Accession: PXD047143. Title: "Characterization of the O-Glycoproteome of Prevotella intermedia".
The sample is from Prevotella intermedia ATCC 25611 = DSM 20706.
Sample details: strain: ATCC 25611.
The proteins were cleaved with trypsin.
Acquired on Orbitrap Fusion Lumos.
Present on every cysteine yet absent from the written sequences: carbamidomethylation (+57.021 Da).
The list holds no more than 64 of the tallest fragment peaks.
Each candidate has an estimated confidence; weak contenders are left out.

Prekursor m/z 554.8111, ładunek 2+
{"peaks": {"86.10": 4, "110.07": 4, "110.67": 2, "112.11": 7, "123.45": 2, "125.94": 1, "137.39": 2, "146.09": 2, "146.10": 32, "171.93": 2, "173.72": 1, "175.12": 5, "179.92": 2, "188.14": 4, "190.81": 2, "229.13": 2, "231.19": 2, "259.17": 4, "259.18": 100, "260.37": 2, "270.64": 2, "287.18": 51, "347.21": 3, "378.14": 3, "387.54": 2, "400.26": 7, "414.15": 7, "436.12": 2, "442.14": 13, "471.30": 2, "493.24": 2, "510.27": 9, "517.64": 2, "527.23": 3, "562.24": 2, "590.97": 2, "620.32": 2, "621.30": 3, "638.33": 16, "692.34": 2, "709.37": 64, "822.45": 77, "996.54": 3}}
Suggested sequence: (+26)-LFIAQYTAR
ID confidence: 85%
Modifications: an acetaldehyde adduct on the N-terminus; Theoretical neutral mass: 1107.6077 Da; Precursor mass error: -0.0 ppm; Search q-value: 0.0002; Measured neutral mass: 1107.608 Da; Residues whose order the peaks leave open: L1-F2, T7-A8
Fragment ions: {"y1": 175.12, "y3": 347.21, "y4": 510.27, "y5": 638.33, "y6": 709.37, "y7": 822.45, "b2": 287.18, "b3": 400.26, "b4": 471.30, "y2-NH3": 229.13, "y4-NH3": 493.24, "y5-H2O": 620.32, "y5-NH3": 621.30, "y6-NH3": 692.34, "a1": 112.11, "a2": 259.18, "Imm-L/I": 86.10}